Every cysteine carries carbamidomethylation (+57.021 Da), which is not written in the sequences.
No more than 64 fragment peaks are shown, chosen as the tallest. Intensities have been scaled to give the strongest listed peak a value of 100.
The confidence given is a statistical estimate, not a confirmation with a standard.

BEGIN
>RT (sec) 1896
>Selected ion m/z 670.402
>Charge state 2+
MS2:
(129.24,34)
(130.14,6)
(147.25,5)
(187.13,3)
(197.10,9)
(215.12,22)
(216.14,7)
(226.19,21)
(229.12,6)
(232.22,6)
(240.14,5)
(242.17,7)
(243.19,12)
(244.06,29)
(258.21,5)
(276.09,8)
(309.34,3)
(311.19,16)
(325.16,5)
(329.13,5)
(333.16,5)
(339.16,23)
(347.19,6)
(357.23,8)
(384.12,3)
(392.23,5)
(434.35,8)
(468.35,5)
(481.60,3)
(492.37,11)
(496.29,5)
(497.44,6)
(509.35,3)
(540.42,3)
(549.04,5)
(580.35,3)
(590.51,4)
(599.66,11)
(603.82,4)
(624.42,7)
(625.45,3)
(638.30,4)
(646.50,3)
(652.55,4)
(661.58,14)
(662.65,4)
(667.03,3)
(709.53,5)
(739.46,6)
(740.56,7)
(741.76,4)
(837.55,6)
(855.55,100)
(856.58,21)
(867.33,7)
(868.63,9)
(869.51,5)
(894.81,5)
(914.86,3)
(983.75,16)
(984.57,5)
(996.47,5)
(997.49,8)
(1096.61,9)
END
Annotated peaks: y2 (276.09); y3 (347.19); y8 (855.55); y9 (983.75); y9++ (492.37); y10 (1096.61); y11++ (599.66); b3 (244.06); b4 (357.23); y1-H2O (129.24); y2-H2O (258.21); y8-H2O (837.55); b3-H2O (226.19); b4-H2O (339.16); b5-NH3 (468.35); precursor-H2O++ (661.58); y8 isotope (856.58); y9 isotope (984.57)
Best candidate: AATLKPIAQVAEK (firm)
Molecular formula: C60H106N16O18 | Theoretical neutral mass: 1338.7871 Da | Share of listed intensity explained: 56% | Order not shown by the fragments: P6-V10, E12-K13

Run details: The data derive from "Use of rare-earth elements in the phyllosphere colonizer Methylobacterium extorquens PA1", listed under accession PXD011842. Species of origin: Methylorubrum extorquens PA1. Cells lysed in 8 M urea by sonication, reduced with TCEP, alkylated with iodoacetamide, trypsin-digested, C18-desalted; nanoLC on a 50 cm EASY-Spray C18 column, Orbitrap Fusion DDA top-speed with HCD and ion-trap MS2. Sample conditions: strain: PA1; material: bacterial cells; setting: in planta (Arabidopsis thaliana phyllosphere). The digestion used trypsin. Tandem mass spectra were obtained on Orbitrap Fusion by means of HCD fragmentation. Expect fragment mass errors of up to 0.5 m/z.